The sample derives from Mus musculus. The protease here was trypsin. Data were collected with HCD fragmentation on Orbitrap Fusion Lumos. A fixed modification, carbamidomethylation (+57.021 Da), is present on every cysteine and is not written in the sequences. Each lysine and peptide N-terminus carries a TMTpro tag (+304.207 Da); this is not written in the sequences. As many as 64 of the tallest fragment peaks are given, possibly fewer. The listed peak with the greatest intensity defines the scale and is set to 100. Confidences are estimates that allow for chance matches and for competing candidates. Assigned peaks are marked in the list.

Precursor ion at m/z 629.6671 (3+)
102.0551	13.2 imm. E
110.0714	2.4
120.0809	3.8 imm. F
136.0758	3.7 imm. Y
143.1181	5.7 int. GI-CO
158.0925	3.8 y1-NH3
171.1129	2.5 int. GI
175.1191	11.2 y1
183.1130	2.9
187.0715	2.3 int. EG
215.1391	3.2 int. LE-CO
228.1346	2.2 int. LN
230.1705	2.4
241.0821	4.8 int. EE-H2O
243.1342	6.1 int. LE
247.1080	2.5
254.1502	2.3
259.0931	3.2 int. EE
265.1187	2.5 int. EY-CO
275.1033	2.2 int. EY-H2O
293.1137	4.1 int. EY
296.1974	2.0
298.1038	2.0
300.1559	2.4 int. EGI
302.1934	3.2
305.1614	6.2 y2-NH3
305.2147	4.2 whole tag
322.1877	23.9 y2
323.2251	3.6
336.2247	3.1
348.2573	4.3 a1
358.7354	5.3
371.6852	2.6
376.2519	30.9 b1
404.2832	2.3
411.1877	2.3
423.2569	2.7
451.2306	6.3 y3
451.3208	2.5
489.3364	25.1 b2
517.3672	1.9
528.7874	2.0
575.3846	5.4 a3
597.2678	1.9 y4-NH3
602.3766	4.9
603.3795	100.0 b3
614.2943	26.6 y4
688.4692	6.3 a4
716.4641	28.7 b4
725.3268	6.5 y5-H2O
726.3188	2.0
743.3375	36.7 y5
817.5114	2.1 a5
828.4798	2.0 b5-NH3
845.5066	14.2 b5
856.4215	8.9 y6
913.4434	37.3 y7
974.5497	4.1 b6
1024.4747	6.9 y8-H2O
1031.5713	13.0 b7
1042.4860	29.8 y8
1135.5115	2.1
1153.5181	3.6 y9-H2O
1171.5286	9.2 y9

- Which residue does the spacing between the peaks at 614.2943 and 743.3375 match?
  Observed difference: 129.0432. Matching residue: glutamate (E). Residue mass: 129.0426.

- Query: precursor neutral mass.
  That works out to 1885.979 Da: (m/z − 1.00728) × 3.

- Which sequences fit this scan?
  ALNLEEGIEYEFR [secure, 99%]

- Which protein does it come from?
  Titin (Ttn, A2ASS6), residues 25273 to 25285.

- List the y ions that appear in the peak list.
  y1, y2, y3, y4, y5, y6, y7, y8 and y9.

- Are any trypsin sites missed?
  The peptide contains none.